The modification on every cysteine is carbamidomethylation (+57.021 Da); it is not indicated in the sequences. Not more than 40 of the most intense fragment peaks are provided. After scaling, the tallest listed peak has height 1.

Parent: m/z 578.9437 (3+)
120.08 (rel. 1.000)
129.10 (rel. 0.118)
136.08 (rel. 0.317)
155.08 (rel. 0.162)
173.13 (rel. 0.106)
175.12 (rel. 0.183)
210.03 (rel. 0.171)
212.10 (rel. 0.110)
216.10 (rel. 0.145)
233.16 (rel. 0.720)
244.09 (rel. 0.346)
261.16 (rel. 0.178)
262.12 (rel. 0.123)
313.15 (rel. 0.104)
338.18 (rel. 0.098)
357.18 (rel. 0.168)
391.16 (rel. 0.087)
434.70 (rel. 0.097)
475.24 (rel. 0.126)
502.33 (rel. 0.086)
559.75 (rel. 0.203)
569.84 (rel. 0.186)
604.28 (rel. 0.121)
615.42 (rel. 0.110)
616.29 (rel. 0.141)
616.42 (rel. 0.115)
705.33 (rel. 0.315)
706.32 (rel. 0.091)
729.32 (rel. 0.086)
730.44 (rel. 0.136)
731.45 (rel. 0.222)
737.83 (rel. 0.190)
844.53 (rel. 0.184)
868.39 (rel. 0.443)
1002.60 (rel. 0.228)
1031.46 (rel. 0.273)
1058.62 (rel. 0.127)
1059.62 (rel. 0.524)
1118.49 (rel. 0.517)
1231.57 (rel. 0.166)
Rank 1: LFNELSYYTEHYR [confident]
PTMs: none
Formula: C81H111N19O24
Calculated monoisotopic mass: 1733.8049 Da
Precursor mass error: +2.5 ppm
Explained intensity: 68%
Bond coverage: 10 of 12
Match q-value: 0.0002
From protein: RB-associated KRAB zinc finger protein (RBAK, Q9NYW8)
Protein positions: 547-559
Precursor neutral mass: 1733.809 Da
Peak assignments: y_1 175.12, y_2 338.18, y_3 475.24, y_4 604.28, y_5 705.33, y_6 868.39, y_6^2+ 434.70, y_7 1031.46, y_8 1118.49, y_8^2+ 559.75, y_9 1231.57, y_9^2+ 616.29, y_11^2+ 737.83, b_2 261.16, y_11-NH3^2+ 729.32, a_2 233.16, int. NE-CO 216.10, int. NE 244.09, int. FN 262.12, int. NEL 357.18, int. FNE 391.16, F immonium 120.08, Y immonium 136.08

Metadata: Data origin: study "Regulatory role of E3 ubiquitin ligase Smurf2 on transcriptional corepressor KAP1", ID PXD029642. The sample under study is from Homo sapiens. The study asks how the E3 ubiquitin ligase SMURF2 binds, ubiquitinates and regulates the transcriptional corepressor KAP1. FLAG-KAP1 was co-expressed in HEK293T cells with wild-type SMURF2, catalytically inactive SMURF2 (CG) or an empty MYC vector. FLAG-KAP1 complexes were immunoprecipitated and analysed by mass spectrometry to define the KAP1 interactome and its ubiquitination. Experimental condition: strain: HEK293T; material: cells; genotype: FLAG-KAP1 overexpression. Proteins were proteolysed with trypsin. Acquisition: HCD on Q Exactive.